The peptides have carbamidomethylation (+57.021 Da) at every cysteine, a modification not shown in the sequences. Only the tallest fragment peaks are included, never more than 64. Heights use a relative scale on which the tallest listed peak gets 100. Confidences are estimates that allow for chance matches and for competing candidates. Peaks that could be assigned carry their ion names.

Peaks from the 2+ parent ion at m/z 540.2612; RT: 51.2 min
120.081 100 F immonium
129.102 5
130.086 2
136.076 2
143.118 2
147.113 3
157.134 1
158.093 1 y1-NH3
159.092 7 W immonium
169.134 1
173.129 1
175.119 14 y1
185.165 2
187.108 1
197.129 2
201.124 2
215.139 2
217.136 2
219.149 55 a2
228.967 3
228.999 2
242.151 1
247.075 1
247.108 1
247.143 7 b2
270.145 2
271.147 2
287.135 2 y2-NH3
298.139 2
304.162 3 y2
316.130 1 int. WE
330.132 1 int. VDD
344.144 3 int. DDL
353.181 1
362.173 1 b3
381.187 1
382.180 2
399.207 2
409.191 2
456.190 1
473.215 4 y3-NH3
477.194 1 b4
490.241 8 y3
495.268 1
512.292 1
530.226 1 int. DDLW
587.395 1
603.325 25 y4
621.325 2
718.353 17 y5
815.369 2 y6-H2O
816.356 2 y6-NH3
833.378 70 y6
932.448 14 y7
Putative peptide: FVDDLWER (0.99)
Molecular formula: C50H70N12O15
Precursor error: -0.5 ppm
Intensity explained: 86%
Cleavages seen: 7 of 7
Stretches of unproven order: none

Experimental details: Recorded for this sample: organism: Metallosphaera javensis; material: whole cells; treatment: none (host monoculture). Enzyme: trypsin. Tandem mass spectra were obtained on Orbitrap Exploris 480 by means of HCD fragmentation.